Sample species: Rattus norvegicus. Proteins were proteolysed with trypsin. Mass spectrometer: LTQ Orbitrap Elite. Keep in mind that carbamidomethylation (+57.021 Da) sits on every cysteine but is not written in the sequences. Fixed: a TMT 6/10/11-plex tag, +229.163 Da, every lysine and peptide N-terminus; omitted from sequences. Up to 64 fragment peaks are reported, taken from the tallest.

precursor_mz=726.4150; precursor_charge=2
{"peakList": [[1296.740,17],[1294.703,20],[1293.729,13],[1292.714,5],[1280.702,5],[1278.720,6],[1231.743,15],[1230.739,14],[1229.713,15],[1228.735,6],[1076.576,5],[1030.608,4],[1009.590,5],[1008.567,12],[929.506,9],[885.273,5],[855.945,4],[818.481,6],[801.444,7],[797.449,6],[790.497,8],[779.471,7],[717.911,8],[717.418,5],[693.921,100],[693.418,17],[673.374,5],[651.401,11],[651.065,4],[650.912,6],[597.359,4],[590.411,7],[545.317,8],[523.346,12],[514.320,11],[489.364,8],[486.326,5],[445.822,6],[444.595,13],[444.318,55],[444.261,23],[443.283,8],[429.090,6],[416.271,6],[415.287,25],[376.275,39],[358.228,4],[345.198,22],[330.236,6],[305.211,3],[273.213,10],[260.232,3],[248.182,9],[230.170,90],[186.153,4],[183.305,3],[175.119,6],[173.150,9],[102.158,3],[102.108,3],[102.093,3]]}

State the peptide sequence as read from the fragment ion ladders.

The 2+ precursor ion, m/z 726.4150, has neutral mass 1450.815 Da.

Start at 19.018 (water plus a proton) and follow the y series from the C-terminus:
y1 376.275: +357.257 = K(+229.16)
y2 523.346: +147.071 = F
y3 651.401: +128.055 = Q
y4 779.471: +128.070 = Q
y6 1008.567: +229.096 = a gap that fits Q + T (order open)
What remains between the final y ion and the whole peptide (MH+)? 443.26 = a gap that fits D + V, after taking off the terminal +229.16 (order open)

The b series is read from the N-terminus and starts from a proton (1.007):
b1 345.198: +344.191 = D with the terminal +229.16
b2 444.261: +99.063 = V
b3 545.317: +101.056 = T
b4 673.374: +128.057 = Q
b5 801.444: +128.070 = Q
b6 929.506: +128.062 = Q
b7 1076.576: +147.070 = F
End of the b ladder to MH+ - H2O: 357.24 = K(+229.16)

The spectrum is assigned to DVTQQQFK, calculated mass 1450.819 Da.

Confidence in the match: 0.99
Ions assigned:
- y1 +K, 376.275
- y2 +F, 523.346
- y3 +Q, 651.401
- y4 +Q, 779.471
- y6 +TQ, 1008.567
- b1 +D, 345.198
- b2 +V, 444.261
- b3 +T, 545.317
- b4 +Q, 673.374
- b5 +Q, 801.444
- b6 +Q, 929.506
- b7 +F, 1076.576
- a2, 416.271
- p-H2O(2+), 717.418
- p-NH3(2+), 717.911
- cleaved tag, 230.170